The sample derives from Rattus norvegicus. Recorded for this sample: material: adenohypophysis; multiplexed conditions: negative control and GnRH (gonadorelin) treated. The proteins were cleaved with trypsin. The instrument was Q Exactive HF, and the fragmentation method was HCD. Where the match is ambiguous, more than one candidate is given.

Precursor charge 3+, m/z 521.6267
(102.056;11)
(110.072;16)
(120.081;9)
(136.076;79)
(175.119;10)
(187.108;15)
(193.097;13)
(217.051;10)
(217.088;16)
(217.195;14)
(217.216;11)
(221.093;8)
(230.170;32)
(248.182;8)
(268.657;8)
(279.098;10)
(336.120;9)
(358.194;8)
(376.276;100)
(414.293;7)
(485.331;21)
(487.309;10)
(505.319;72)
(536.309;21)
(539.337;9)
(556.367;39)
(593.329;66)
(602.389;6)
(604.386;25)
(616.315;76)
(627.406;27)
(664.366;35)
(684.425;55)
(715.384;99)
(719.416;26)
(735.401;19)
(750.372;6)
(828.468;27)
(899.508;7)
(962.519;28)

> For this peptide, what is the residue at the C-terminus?
Lysine, symbol K.

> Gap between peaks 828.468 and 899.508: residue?
gap=71.040; residue=alanine (A); residue mass=71.037

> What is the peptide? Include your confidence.
[TMT6plex]-GDVDVLAAGC[Carbamidomethyl]K[TMT6plex]
ID confidence: 99%
Other contenders: none in contention

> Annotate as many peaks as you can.
230.170 = whole tag, 268.657 = y2²⁺, 376.276 = y1, 536.309 = y2, 593.329 = y3, 616.315 = b4, 664.366 = y4, 715.384 = b5, 735.401 = y5, 828.468 = b6, 899.508 = b7

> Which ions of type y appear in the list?
y1, y2, y3, y4 and y5.

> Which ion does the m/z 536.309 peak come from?
m/z 536.309: y2, the last 2 residues (CK), charge 1+.